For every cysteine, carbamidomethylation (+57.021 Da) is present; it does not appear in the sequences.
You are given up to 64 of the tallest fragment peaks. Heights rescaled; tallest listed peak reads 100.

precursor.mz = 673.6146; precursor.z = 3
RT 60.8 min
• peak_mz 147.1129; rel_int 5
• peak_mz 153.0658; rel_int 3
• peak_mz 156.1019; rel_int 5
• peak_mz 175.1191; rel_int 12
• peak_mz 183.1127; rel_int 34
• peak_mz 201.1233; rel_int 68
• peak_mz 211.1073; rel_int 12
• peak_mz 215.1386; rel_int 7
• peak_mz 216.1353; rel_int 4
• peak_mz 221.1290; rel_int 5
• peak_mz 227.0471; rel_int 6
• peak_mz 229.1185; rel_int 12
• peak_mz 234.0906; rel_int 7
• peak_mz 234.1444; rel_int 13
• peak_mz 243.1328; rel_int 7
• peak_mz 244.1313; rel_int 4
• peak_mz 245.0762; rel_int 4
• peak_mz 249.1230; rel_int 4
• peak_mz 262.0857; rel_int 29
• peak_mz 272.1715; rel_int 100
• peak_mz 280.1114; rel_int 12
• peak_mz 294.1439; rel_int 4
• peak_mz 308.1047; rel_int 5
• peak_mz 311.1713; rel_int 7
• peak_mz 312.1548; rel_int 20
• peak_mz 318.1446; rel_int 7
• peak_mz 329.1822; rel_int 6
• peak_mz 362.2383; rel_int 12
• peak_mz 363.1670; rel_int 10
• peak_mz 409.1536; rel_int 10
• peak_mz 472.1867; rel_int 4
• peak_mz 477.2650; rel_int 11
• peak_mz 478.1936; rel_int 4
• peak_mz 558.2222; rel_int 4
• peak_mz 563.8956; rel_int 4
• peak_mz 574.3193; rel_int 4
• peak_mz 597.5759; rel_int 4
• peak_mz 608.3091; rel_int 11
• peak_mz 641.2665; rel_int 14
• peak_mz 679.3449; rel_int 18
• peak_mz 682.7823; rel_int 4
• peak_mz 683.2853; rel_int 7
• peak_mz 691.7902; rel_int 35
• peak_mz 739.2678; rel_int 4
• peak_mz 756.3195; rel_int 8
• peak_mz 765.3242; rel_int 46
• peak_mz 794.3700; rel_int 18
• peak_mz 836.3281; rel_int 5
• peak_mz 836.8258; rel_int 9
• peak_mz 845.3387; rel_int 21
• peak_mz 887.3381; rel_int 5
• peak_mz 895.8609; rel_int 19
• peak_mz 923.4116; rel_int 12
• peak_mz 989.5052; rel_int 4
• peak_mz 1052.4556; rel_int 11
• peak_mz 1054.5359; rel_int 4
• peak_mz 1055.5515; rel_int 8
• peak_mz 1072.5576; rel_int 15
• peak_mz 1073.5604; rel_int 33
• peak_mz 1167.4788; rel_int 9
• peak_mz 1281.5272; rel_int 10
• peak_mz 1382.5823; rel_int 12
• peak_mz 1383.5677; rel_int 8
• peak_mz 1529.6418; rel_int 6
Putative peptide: EVTCFTNDEEDAMDKSK
Certainty: 0.99
Alternative assignments: none
Modified residues: only the fixed ones | Chemical formula: C81H127N21O35S2 | Theoretical neutral mass: 2017.8245 Da | Precursor error: -1.2 ppm | Share of listed intensity explained: 65% | Bond coverage: 15 of 16 | From protein: Uncharacterized protein (NEMVEDRAFT_v1g223602, A7T811) | Position in protein: 73-89 | Organism: Nematostella vectensis | Order not fixed by the main ion series: E1-V2
Fragment ions: [(147.1129, "y1"), (201.1233, "a2"), (211.1073, "b2-H2O"), (216.1353, "y2-H2O"), (221.1290, "internal-FT-CO"), (229.1185, "b2"), (234.0906, "internal-TC-CO"), (234.1444, "y2"), (244.1313, "internal-DK"), (245.0762, "internal-DE"), (249.1230, "internal-FT"), (262.0857, "internal-TC"), (280.1114, "internal-CF-CO"), (308.1047, "internal-CF"), (312.1548, "b3-H2O"), (362.2383, "y3"), (363.1670, "internal-FTN"), (409.1536, "internal-TCF"), (472.1867, "b4-H2O"), (477.2650, "y4"), (478.1936, "internal-FTND"), (563.8956, "y14+++"), (597.5759, "y15+++"), (608.3091, "y5"), (641.2665, "y11++"), (679.3449, "y6"), (682.7823, "y12-H2O++"), (691.7902, "y12++"), (756.3195, "y13-H2O++"), (765.3242, "y13++"), (794.3700, "y7"), (836.3281, "y14-H2O++"), (836.8258, "y14-NH3++"), (845.3387, "y14++"), (895.8609, "y15++"), (923.4116, "y8"), (1052.4556, "y9"), (1167.4788, "y10"), (1281.5272, "y11"), (1382.5823, "y12"), (1529.6418, "y13")]

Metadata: Source species: Nematostella vectensis. Proteins were subjected to digestion with trypsin. Spectra were recorded on Q Exactive using HCD fragmentation.